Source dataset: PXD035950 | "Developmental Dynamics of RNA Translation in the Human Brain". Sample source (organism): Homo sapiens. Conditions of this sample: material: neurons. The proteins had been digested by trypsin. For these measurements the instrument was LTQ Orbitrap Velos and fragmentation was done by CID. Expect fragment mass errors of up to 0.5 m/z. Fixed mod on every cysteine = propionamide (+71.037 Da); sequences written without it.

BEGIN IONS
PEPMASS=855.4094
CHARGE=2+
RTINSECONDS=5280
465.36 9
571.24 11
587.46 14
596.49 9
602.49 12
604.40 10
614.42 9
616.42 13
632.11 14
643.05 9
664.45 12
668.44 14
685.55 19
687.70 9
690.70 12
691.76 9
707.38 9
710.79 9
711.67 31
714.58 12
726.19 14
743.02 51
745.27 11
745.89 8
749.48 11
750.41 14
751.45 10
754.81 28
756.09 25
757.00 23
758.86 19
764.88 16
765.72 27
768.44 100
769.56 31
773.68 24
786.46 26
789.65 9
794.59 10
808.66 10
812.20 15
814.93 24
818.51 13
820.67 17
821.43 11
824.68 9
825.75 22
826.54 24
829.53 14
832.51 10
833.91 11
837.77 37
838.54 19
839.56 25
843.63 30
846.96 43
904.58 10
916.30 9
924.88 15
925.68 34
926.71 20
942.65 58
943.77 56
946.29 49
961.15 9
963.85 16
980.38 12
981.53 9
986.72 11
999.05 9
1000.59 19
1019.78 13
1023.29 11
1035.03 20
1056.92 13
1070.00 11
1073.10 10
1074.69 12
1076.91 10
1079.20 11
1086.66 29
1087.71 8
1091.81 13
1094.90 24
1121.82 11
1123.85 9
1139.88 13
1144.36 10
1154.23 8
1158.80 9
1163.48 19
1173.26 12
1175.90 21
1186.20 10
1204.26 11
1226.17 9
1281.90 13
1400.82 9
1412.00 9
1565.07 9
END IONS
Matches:
  GPSGLGFNIVGGTDQQY - 98%
Theoretical neutral mass: 1708.8057 Da | Error: -0.8 ppm | Backbone bonds with an ion: 4 of 16 | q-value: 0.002 | From protein: Synaptojanin-2-binding protein (SYNJ2BP, P57105) | Protein positions: 19-35 | Measured neutral mass: 1708.804 Da | Order taken from the database: G1-F7, N8-I9, G11-Q15, Q16-Y17
Matched peaks: {"b7": 616.42, "y7": 768.44, "y7 M+1": 769.56, "b9-NH3": 826.54, "b9": 843.63, "b10-NH3": 925.68, "b10-NH3 M+1": 926.71, "b10": 942.65, "b15": 1400.82}